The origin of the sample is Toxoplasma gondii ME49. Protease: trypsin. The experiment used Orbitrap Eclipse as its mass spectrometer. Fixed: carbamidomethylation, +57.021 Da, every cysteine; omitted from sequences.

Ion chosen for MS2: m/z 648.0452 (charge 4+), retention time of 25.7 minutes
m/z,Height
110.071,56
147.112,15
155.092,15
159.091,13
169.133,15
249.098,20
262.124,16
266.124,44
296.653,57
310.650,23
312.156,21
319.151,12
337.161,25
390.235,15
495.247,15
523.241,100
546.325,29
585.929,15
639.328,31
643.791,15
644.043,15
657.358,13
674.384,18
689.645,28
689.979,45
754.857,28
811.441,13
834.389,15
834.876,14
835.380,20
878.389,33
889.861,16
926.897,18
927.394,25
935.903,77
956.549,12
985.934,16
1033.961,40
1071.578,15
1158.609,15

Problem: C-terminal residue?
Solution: K (lysine).

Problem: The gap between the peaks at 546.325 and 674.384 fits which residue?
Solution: The difference is 128.059, which corresponds to glutamine (Q), residue mass 128.059.

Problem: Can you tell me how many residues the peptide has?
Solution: It contains 23 residues.

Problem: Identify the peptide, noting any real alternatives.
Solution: HQAWPVDSCSEHTNEHQGVGSVK
Assignment confidence: almost certain
Also possible: n/a

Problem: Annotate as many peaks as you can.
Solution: 110.071 imm H, 147.112 y1, 159.091 imm W, 249.098 b2-NH3, 262.124 b4^2, 266.124 b2, 310.650 b5^2, 312.156 int PVD, 319.151 b3-H2O, 337.161 b3, 390.235 y4, 495.247 a4, 523.241 b4, 546.325 y6, 585.929 y16^3, 643.791 precursor-NH3^4, 644.043 precursor-NH3^4+i, 657.358 y7-NH3, 674.384 y7, 689.645 y19^3, 689.979 y19^3+i, 754.857 y14^2, 811.441 y8, 834.389 b7, 834.876 y15^2, 835.380 y15^2+i, 878.389 y16^2, 889.861 b15^2, 926.897 y17-H2O^2, 927.394 y17-NH3^2, 935.903 y17^2, 1033.961 y19^2